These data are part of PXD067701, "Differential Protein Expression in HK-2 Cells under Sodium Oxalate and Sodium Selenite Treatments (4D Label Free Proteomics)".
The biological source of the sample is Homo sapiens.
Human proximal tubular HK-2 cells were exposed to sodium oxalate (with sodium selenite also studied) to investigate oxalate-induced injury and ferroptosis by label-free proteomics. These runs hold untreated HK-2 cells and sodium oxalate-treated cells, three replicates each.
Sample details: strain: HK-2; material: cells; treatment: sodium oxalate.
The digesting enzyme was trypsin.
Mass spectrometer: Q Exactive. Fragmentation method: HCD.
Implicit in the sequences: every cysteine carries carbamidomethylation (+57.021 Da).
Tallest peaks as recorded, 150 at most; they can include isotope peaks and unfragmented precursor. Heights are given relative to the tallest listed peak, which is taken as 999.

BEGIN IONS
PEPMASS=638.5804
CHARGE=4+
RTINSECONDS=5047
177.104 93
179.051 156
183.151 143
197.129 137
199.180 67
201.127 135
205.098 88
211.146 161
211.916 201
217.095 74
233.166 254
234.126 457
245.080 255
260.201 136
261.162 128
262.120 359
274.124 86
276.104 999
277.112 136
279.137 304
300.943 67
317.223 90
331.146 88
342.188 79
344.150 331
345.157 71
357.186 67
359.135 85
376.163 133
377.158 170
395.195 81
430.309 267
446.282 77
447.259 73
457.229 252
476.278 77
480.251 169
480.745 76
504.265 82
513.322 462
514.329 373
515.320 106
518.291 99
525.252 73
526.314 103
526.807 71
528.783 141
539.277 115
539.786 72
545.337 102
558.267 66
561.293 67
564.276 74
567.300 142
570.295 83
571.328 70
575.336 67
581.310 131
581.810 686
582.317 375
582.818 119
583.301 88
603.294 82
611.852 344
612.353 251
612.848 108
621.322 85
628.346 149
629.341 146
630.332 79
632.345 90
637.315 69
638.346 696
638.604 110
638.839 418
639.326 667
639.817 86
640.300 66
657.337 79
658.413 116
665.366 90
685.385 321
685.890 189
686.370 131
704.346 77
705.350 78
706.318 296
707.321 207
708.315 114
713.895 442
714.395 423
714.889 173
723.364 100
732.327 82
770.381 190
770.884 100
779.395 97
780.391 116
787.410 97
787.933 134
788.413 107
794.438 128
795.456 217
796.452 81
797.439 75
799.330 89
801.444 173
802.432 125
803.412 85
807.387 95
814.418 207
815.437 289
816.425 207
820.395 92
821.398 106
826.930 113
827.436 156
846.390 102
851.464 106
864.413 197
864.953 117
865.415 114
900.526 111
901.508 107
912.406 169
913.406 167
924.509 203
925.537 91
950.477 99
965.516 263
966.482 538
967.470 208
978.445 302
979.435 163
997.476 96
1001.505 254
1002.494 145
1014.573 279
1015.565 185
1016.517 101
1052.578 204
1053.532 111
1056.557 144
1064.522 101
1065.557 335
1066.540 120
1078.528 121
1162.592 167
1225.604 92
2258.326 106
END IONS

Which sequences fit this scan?
KNNFSDTGNFGFGIQEHIDLGIK (secure)

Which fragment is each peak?
m/z 713.895: y13^2+
m/z 714.395: y13^2+ 13C
m/z 611.852: y11^2+
m/z 685.385: y12^2+
m/z 978.445: b9
m/z 706.318: b6
m/z 430.309: y4
m/z 612.353: y11^2+ 13C
m/z 795.456: y7
m/z 707.321: b6 13C
m/z 1052.578: y9
m/z 924.509: y8
m/z 770.381: y21^3+
m/z 685.890: y12^2+ 13C
m/z 260.201: y2
m/z 658.413: y6
m/z 846.390: b8-H2O
m/z 545.337: y5
m/z 518.291: y9-NH3^2+
m/z 787.410: y14^2+
m/z 807.387: b7
m/z 317.223: y3
m/z 504.265: b4
m/z 796.452: y7 13C
m/z 357.186: b3

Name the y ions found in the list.
y2, y3, y4, y5, y6, y7, y8, y9, y11, y12, y13, y14 and y21.

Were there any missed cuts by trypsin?
1, after K1.